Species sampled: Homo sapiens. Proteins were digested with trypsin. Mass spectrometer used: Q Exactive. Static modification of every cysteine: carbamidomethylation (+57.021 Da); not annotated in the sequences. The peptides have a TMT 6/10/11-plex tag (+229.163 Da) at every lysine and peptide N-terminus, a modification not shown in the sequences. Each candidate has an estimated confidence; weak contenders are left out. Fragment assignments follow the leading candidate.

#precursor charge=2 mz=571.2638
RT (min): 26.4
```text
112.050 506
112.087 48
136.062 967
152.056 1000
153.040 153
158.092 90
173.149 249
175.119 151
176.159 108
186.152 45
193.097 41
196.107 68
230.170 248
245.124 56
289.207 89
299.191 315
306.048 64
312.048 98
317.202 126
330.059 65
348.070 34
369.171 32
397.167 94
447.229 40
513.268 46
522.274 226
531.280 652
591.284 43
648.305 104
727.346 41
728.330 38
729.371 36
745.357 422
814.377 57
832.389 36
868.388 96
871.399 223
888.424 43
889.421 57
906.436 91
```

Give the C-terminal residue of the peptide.
R (arginine).

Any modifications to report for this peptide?
Yes, report phosphorylation on S1.

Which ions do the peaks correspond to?
745.357 = y9, 230.170 = tag ion, 522.274 = precursor-98^2+, 175.119 = y1, 648.305 = y8, 397.167 = b1, 158.092 = y1-17, 245.124 = y2-17, 112.087 = imm. R-17, 591.284 = y7, 727.346 = y9-18, 447.229 = y5, 728.330 = y9-17, 369.171 = a1

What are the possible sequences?
1. S(ph)PGGSGGASR 99%

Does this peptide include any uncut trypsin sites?
Missed sites: 0.

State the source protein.
Endoplasmic reticulum metallopeptidase 1 (ERMP1, Q7Z2K6), residues 53 to 62.

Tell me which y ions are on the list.
y1, y5, y7, y8 and y9.